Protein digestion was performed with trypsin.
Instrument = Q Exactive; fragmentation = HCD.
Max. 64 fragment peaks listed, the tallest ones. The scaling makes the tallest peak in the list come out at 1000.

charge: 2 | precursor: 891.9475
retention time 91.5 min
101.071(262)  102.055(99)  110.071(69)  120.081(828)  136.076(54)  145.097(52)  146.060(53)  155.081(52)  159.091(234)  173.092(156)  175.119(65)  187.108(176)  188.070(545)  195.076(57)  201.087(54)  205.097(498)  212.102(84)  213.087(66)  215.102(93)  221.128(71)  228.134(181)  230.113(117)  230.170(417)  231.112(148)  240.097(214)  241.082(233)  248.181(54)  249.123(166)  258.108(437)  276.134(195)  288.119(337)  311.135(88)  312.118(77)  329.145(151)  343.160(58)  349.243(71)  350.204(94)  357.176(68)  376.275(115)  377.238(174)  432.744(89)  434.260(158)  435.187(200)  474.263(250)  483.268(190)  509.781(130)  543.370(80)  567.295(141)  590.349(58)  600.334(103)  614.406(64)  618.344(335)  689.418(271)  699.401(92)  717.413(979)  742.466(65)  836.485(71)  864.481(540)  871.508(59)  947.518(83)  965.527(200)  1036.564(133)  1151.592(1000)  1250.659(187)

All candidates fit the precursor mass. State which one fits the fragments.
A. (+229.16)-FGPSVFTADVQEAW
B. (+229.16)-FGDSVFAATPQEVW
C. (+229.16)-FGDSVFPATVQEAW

Option A, (+229.16)-FGPSVFTADVQEAW.

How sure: 99%
Peak annotations:
  101.071 immonium Q
  102.055 immonium E
  120.081 immonium F
  145.097 internal-TA-CO
  155.081 internal-GP
  159.091 immonium W
  173.092 internal-TA
  187.108 internal-SV
  201.087 internal-EA
  205.097 y1
  215.102 internal-DV
  221.128 internal-FT-CO
  228.134 internal-VQ
  230.113 internal-QE-CO
  230.170 tag ion
  231.112 internal-FT-H2O
  240.097 internal-QE-H2O
  249.123 internal-FT
  258.108 internal-QE
  276.134 y2
  288.119 internal-TAD
  311.135 internal-QEA-H2O
  329.145 internal-QEA
  343.160 internal-DVQ
  349.243 a1
  357.176 internal-VQE
  377.238 b1
  434.260 b2
  435.187 internal-FTAD
  590.349 a4
  600.334 b4-H2O
  618.344 b4
  689.418 a5
  699.401 b5-H2O
  717.413 b5
  836.485 a6
  864.481 b6
  947.518 b7-H2O
  965.527 b7
  1036.564 b8
  1151.592 b9
  1250.659 b10